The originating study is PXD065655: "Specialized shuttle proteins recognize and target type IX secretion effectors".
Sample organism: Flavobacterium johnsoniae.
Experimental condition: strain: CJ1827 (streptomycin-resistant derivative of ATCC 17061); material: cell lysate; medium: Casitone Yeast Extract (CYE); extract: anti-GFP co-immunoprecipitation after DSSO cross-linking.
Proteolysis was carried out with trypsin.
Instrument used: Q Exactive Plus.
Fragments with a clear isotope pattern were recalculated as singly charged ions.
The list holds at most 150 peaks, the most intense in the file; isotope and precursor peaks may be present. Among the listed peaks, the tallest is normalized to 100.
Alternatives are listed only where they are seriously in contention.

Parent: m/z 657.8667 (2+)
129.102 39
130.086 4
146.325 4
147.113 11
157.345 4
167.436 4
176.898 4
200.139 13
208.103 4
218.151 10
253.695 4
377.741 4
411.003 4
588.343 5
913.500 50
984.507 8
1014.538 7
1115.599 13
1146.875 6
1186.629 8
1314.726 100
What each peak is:
1314.73: parent
913.50: y_9
129.10: y_1-H2O
200.14: b_2
1115.60: y_11
147.11: y_1
218.15: y_2
984.51: b_10
1186.63: y_12
1014.54: y_10
588.34: y_6
130.09: y_1-NH3
Putative peptide: KATTPEVAADLAK - 0.99
Modified residues: none
Organism: Flavobacterium johnsoniae
Measured neutral mass: 1313.719 Da
Order taken from the database: P5-V7, A8-D10